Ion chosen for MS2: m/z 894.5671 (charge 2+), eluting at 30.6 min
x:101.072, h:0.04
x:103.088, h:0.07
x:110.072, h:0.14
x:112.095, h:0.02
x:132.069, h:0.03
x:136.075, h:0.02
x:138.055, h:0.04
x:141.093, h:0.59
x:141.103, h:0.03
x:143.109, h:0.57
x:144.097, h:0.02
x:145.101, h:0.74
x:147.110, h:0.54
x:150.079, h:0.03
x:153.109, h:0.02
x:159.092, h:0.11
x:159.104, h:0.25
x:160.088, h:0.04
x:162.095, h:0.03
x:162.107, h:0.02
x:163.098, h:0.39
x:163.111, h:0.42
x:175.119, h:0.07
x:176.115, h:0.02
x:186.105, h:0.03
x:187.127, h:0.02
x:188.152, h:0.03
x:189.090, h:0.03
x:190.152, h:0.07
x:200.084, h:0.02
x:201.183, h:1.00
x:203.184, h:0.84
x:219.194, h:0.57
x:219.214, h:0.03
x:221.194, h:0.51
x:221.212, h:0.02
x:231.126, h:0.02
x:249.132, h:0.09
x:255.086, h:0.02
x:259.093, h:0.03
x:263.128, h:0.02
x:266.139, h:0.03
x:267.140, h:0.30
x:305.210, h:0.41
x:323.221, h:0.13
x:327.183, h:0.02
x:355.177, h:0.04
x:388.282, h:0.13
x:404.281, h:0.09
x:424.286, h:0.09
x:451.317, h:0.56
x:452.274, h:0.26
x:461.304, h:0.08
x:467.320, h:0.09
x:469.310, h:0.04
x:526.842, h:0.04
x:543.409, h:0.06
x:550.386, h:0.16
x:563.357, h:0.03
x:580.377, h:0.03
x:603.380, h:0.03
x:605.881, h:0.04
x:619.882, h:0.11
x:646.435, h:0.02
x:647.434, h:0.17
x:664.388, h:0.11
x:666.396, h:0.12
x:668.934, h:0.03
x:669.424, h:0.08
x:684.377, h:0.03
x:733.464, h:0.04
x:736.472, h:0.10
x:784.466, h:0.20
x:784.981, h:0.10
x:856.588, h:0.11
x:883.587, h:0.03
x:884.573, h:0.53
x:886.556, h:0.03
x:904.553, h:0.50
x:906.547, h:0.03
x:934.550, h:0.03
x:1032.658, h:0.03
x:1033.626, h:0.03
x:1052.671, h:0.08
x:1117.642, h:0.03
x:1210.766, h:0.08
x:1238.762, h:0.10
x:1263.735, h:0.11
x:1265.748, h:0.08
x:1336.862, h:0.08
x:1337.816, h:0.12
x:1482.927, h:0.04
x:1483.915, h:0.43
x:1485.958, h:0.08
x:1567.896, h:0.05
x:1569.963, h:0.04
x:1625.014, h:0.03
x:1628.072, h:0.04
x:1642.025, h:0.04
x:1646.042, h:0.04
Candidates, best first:
1. [iTRAQ8plex]-FK[iTRAQ8plex]PAWVK[iTRAQ8plex] - 0.85
PTMs: an iTRAQ 8-plex tag on the N-terminus, an iTRAQ 8-plex tag on K2 and an iTRAQ 8-plex tag on K7 | Molecular formula: C66[13C]21H138N19[15N]3O17 | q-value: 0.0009 | Order not fixed by the main ion series: P3-A4
Ions assigned: y_1 451.317, y_2 550.386, y_3 736.472, y_5 904.553, y_6 1336.862, y_6 2+ 668.934, b_1 452.274, b_2 884.573, b_4 1052.671, b_4 2+ 526.842, b_5 1238.762, b_5 2+ 619.882, b_6 1337.816, b_6 2+ 669.424, a_1 424.286, a_2 856.588, a_5 1210.766, internal-PAW 355.177, immonium W 159.092

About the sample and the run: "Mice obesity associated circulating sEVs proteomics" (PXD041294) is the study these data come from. Conditions of this sample: organism: Mus musculus; strain: C57BL/6; material: circulating small extracellular vesicles from blood; extract: ultracentrifugation-purified small extracellular vesicles, tryptic peptides; diet: control diet and high fat diet samples mixed (iTRAQ). Digestion of the proteins employed trypsin. Source instrument: Q Exactive.